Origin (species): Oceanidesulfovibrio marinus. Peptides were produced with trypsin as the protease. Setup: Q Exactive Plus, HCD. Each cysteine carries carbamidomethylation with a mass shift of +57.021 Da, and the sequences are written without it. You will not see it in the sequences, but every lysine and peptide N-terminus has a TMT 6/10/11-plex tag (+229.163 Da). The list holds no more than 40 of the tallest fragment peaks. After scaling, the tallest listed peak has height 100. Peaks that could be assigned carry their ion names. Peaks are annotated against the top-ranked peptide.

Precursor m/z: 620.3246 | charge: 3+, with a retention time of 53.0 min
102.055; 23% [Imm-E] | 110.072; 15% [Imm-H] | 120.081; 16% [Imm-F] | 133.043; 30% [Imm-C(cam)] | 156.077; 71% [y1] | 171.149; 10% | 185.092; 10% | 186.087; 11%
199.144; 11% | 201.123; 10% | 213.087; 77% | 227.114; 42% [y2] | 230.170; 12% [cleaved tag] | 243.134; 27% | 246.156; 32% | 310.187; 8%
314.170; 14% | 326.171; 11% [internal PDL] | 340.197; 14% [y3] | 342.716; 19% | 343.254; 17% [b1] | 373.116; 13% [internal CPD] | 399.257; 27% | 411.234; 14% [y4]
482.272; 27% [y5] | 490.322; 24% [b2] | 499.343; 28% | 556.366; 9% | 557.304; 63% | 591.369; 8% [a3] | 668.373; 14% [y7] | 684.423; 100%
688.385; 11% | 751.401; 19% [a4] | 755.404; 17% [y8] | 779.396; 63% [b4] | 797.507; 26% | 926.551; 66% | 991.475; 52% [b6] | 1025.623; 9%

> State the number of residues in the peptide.
15 residues in total.

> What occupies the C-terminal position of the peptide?
H (histidine).

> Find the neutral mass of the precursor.
Neutral mass = 3 × (m/z − 1.00728) = 1857.952 Da.

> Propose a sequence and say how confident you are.
LFECPDLSSVAALAH (confidence 0.99)